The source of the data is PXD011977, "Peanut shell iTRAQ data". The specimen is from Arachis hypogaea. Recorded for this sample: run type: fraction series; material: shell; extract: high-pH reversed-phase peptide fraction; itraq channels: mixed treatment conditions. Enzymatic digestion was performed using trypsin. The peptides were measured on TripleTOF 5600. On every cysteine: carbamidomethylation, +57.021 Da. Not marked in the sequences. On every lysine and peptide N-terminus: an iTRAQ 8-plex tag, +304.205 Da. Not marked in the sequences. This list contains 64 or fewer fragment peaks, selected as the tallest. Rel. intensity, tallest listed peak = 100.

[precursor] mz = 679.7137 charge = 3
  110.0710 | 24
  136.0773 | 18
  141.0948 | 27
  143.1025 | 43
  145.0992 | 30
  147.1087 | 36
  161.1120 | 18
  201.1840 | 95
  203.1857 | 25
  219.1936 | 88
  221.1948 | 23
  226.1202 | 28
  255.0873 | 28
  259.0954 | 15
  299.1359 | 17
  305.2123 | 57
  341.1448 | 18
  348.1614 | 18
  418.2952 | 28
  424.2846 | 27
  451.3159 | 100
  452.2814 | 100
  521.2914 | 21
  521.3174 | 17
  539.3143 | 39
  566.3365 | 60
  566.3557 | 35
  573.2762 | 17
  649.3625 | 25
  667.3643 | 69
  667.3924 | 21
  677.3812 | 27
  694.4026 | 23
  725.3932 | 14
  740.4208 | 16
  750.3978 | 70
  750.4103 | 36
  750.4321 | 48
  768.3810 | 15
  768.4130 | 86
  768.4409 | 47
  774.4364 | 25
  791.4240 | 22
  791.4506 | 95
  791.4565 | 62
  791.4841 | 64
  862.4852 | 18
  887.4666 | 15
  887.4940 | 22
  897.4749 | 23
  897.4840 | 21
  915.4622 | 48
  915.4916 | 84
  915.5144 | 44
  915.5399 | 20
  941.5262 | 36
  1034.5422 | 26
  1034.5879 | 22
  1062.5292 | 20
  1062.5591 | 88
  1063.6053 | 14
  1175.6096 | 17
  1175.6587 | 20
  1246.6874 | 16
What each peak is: 305.2123 [cleaved tag] | 341.1448 [int. PQD] | 424.2846 [a1] | 451.3159 [y1] | 452.2814 [b1] | 539.3143 [b2] | 566.3365 [y2] | 649.3625 [b3-H2O] | 667.3643 [b3] | 677.3812 [y3-NH3] | 694.4026 [y3] | 740.4208 [a4] | 750.4103 [b4-H2O] | 768.4130 [b4] | 774.4364 [y4-NH3] | 791.4565 [y4] | 862.4852 [y5] | 887.4940 [a5] | 897.4749 [b5-H2O] | 915.4916 [b5] | 1062.5591 [b6] | 1175.6587 [b7] | 1246.6874 [b8]
Top hit: FSQTFFLAPQDK
Est. probability: 99%
Elemental formula: C82[13C]14H145N21[15N]2O25
Share of listed intensity explained: 44%
Bonds covered: 11 of 11
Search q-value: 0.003
Protein match: Ras GTPase-activating protein-binding protein (Ahy_B01g056636, A0A445AZ83)
Location: 111-122
Protein's organism: Arachis hypogaea
Observed mass: 2036.119 Da